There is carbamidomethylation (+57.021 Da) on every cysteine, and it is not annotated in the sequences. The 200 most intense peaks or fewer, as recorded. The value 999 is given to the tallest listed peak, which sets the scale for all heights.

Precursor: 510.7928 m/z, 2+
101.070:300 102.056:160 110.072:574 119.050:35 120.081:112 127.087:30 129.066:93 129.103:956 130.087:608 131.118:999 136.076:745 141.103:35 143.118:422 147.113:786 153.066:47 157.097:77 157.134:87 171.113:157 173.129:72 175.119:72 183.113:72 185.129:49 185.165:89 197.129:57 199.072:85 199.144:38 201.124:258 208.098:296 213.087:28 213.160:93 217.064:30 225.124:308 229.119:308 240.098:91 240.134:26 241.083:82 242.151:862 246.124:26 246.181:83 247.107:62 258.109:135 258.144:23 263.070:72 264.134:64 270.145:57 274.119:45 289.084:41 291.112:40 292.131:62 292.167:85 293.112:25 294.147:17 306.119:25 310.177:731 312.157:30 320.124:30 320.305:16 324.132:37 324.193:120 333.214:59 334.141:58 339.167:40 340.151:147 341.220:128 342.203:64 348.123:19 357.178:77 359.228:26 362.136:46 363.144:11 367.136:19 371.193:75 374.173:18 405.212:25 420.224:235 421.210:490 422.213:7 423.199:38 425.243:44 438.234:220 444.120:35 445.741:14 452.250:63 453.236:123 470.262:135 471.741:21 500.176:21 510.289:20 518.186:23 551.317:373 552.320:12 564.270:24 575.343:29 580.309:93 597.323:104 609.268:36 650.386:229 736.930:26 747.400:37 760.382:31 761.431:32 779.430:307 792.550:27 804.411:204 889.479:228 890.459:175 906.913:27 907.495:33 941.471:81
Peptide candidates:
1. LQEVLQYK (prob. 99%)
Modifications: none | Elemental formula: C47H77N11O14 | Precursor mass error: +5.8 ppm | Matched intensity: 64% | Bond coverage: 7 of 7 | Protein match: phenylalanine--tRNA ligase (HMPREF9195_00394, A0AA87TFL4)
Peak labels: 101.070 = imm Q; 102.056 = imm E; 129.103 = y1-H2O; 130.087 = y1-NH3; 136.076 = imm Y; 147.113 = y1; 185.165 = internal-VL-CO; 201.124 = internal-EV-CO; 213.160 = internal-VL; 225.124 = b2-NH3; 229.119 = internal-EV; 240.098 = internal-QE-H2O; 242.151 = b2; 258.109 = internal-QE; 264.134 = internal-QY-CO; 292.131 = internal-QY; 292.167 = y2-H2O; 310.177 = y2; 324.193 = internal-EVL-H2O; 339.167 = internal-QEV-H2O; 341.220 = internal-VLQ; 342.203 = internal-EVL; 357.178 = internal-QEV; 371.193 = b3; 405.212 = internal-LQY; 420.224 = y3-H2O; 421.210 = y3-NH3; 422.213 = y3-NH3 13C; 438.234 = y3; 452.250 = b4-H2O; 453.236 = b4-NH3; 470.262 = b4; 551.317 = y4; 552.320 = y4 13C; 650.386 = y5; 779.430 = y6; 889.479 = y7-H2O; 890.459 = y7-NH3; 907.495 = y7

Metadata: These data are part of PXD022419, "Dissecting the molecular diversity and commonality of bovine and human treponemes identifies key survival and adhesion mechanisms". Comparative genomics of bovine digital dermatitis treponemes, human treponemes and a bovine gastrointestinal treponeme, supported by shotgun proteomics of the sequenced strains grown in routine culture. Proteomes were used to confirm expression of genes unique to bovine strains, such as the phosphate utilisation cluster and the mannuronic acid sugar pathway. Digestion was done with trypsin. The spectra were recorded on Q Exactive.